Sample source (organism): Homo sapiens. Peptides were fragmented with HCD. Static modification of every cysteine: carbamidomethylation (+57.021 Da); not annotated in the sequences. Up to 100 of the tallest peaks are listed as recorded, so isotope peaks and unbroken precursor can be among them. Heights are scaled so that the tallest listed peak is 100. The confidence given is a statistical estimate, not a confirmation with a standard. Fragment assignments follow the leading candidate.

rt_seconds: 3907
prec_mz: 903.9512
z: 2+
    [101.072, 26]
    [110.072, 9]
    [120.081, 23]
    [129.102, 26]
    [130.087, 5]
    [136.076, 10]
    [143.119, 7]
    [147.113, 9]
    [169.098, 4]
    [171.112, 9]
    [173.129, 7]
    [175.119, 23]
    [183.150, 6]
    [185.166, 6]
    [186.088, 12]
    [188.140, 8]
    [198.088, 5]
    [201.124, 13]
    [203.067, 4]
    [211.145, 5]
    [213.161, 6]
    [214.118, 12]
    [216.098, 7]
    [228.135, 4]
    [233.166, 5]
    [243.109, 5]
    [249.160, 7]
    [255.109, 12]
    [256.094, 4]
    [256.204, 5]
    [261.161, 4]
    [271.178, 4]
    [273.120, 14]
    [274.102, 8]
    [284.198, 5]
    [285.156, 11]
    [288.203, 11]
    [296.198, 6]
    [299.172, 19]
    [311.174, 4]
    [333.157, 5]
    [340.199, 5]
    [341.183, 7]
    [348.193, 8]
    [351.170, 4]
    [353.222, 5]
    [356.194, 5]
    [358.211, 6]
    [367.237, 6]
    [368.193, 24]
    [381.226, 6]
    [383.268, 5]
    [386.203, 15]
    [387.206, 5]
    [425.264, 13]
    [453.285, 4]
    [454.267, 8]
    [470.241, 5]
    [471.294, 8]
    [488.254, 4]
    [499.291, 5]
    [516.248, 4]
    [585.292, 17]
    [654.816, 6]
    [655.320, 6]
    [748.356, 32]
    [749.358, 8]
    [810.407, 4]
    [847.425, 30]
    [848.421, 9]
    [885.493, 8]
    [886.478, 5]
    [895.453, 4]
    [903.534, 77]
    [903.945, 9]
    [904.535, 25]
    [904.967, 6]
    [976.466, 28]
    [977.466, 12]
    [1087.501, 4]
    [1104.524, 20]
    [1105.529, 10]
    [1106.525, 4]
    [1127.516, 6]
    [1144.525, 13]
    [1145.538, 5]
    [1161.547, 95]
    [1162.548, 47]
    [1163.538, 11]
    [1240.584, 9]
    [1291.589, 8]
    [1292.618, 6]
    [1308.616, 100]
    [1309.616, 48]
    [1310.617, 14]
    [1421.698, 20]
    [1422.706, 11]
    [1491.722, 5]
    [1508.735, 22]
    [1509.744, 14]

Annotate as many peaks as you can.
m/z 175.119: y1
m/z 288.203: y2
m/z 425.264: y3
m/z 585.292: y4
m/z 748.356: y5
m/z 847.425: y6
m/z 976.466: y7
m/z 1104.524: y8
m/z 1161.547: y9
m/z 1308.616: y10
m/z 654.816: y10++
m/z 1421.698: y11
m/z 1508.735: y12
m/z 171.112: b2
m/z 299.172: b3
m/z 386.203: b4
m/z 499.291: b5
m/z 1087.501: y8-NH3
m/z 1144.525: y9-NH3
m/z 1291.589: y10-NH3
m/z 368.193: b4-H2O
m/z 143.119: a2
m/z 271.178: a3
m/z 358.211: a4
m/z 471.294: a5
m/z 173.129: internal SL-CO
m/z 186.088: internal GQ
m/z 198.088: internal QS-H2O
m/z 201.124: internal SL
m/z 216.098: internal QS
m/z 233.166: internal LF-CO
m/z 255.109: internal GQS-H2O
m/z 261.161: internal LF
m/z 273.120: internal GQS
m/z 333.157: internal FGQ
m/z 348.193: internal SLF
m/z 101.072: imm. Q
m/z 110.072: imm. H
m/z 120.081: imm. F
m/z 136.076: imm. Y
m/z 387.206: b4 13C
m/z 655.320: y10++ 13C
m/z 749.358: y5 13C
m/z 848.421: y6 13C
m/z 977.466: y7 13C
m/z 1105.529: y8 13C
m/z 1106.525: y8 13C2
m/z 1145.538: y9-NH3 13C
m/z 1162.548: y9 13C
m/z 1309.616: y10 13C
m/z 1310.617: y10 13C2
m/z 1422.706: y11 13C
m/z 1509.744: y12 13C

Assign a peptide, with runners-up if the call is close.
IGQSLFGQEVYCHLR
Confidence: 0.99
Lower-ranked matches: none found